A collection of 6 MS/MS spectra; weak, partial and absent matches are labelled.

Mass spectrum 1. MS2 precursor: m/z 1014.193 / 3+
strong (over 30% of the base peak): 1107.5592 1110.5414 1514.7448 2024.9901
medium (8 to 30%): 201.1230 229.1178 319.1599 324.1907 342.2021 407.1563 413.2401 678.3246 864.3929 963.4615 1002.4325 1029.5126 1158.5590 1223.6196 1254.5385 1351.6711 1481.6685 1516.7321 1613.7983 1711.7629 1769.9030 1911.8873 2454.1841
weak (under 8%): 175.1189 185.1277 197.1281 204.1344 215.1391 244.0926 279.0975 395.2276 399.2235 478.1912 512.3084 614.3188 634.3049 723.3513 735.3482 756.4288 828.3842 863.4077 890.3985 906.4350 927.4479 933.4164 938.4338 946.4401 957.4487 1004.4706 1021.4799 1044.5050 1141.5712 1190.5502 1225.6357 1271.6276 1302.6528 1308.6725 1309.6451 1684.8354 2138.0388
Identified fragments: 175.1189 = y1+ +R, 1514.7448 = y12+, 863.4077 = y15++ +GPG, 927.4479 = y16++ +Q, 1141.5712 = y20++, 201.1230 = b2+ +TV, 756.4288 = b8+, 1107.5592 = b22-NH3++, 1309.6451 = b25-H2O++
Shortlist: {"TVIGSAARDISLQGPGLAPEHC(+57.02)YIENLR via the M+3 peak": "50%", "something else": "50%"}

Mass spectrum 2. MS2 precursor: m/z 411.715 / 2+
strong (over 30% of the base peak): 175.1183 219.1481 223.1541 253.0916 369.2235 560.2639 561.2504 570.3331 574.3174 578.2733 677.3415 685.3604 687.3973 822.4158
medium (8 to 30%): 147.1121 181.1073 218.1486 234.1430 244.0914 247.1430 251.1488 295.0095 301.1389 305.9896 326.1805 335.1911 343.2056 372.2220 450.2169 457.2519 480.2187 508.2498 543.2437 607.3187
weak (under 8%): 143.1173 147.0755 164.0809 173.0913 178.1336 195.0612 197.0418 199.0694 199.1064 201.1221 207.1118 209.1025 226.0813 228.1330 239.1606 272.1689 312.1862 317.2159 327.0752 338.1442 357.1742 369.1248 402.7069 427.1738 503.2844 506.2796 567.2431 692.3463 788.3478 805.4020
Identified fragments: 175.1183 = y1+ +R, 343.2056 = y3+ +PA, 457.2519 = y4+ +N, 570.3331 = y5+ +L, 685.3604 = y6+ +N(+0.98), 253.0916 = b2+ +HN(+0.98), 480.2187 = b4+ +LN, 326.1805 = y3-NH3+, 402.7069 = precursor-H2O++, 822.4158 = precursor+
Shortlist: {"HN(+0.98)LNPAR": "99%"}
Chemical formula: C34H55N13O11
Matched intensity: 30%
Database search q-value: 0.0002

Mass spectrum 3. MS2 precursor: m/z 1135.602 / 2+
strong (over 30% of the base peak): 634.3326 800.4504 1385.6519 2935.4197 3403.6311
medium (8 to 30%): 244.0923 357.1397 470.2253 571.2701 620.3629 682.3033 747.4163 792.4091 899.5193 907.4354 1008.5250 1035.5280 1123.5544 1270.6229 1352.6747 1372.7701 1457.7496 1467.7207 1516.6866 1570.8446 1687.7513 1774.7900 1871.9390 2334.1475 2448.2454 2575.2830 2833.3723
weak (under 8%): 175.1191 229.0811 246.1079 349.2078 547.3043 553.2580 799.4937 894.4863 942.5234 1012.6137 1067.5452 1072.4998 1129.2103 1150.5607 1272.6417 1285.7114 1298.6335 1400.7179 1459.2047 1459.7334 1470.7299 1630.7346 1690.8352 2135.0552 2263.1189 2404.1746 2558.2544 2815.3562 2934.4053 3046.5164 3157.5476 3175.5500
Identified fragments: 800.4504 = y7+, 899.5193 = y8+ +V, 1012.6137 = y9+ +I, 1285.7114 = y11+ +SW, 1400.7179 = y12+ +D, 1457.7496 = y13+ +G, 1570.8446 = y14+ +L, 1871.9390 = y17+ +N(+0.98)GE, 1072.4998 = b11+, 1470.7299 = b14+ +WIV
Shortlist: {"VVSLN(+0.98)GELGDSWIVPLDNLTK": "90%"}
Chemical formula: C102H164N24O34
Matched intensity: 18%
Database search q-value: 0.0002
Protein match: Podocalyxin (PODXL, O00592)

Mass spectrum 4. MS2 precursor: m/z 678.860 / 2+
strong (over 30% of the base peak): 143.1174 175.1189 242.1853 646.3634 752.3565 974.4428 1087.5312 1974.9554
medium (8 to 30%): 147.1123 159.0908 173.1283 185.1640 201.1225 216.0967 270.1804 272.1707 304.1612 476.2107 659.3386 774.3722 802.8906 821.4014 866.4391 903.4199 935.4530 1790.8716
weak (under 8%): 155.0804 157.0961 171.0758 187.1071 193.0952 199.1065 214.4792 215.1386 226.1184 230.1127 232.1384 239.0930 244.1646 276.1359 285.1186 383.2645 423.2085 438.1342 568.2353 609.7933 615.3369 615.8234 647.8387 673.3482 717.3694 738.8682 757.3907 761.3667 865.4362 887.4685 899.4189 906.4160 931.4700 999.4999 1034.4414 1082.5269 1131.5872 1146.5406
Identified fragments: 175.1189 = y1+ +R, 304.1612 = y2+ +E, 476.2107 = y4+ +GD, 774.3722 = y7+ +AQV, 903.4199 = y8+ +E, 974.4428 = y9+ +A, 1087.5312 = y10+ +L, 270.1804 = b2+ +(+57.02)-LV, 383.2645 = b3+ +L, 143.1174 = a1+, 242.1853 = a2+
Shortlist: {"(+57.02)-LVLAEAQVGDER": "55%", "something else": "45%"}

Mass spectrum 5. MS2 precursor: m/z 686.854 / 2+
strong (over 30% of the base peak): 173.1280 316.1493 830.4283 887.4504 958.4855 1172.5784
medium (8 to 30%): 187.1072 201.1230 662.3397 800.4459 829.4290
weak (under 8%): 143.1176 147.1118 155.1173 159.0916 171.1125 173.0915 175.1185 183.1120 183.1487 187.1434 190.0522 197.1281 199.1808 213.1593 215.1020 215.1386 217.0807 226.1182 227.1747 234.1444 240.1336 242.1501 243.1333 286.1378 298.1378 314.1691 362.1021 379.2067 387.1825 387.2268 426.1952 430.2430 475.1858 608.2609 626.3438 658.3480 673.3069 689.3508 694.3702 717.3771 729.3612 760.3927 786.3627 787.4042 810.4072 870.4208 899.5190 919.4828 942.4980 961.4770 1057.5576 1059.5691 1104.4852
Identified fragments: 175.1185 = y1+ +R, 379.2067 = y3+ +GF, 662.3397 = y5+ +PW, 830.4283 = y7+ +PA, 887.4504 = y8+ +G, 958.4855 = y9+ +A, 1057.5576 = y10+ +V, 1172.5784 = y11+ +D, 201.1230 = b2+ +TV, 316.1493 = b3+ +D, 870.4208 = y8-NH3+, 183.1120 = b2-H2O+, 298.1378 = b3-H2O+, 173.1280 = a2+, 143.1176 = int(VA-CO), 171.1125 = int(VA), 187.1072 = int(VD-CO), 215.1020 = int(VD), 226.1182 = int(AGP), 286.1378 = int(DVA), 314.1691 = int(VDV), 159.0916 = imm(W)
Shortlist: {"TVDVAGPAPWGFR": "99%"}
Chemical formula: C64H93N17O17
Matched intensity: 79%
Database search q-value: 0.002
Protein match: PDZ and LIM domain protein 2 (PDLIM2, Q96JY6)

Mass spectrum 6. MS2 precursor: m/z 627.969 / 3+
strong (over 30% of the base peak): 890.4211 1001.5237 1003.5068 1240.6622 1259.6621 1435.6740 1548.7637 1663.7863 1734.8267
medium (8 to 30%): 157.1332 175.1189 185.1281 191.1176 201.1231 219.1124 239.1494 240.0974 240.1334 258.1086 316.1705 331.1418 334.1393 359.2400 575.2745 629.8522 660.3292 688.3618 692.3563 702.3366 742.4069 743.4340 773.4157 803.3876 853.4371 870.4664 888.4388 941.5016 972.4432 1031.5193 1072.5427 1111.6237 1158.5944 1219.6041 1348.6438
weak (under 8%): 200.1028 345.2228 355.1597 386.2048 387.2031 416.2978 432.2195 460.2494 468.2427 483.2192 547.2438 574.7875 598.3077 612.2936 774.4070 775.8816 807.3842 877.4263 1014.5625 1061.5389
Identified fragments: nothing assigned
Shortlist: none found

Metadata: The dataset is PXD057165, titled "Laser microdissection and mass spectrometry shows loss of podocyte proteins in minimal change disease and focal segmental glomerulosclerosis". Sample species: Homo sapiens. Observational proteomic study comparing podocyte proteins in laser-microdissected glomeruli from kidney biopsies of adults with minimal change disease and primary focal segmental glomerulosclerosis against membranous nephropathy (proteinuric control) and time-zero kidney transplant biopsies (nonproteinuric control). Each case was processed and analysed separately by label-free LC-MS/MS. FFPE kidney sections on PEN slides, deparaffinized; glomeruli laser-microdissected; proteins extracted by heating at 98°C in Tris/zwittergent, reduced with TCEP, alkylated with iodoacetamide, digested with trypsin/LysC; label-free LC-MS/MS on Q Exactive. The proteins were cleaved with trypsin. The peptides were measured on Q Exactive.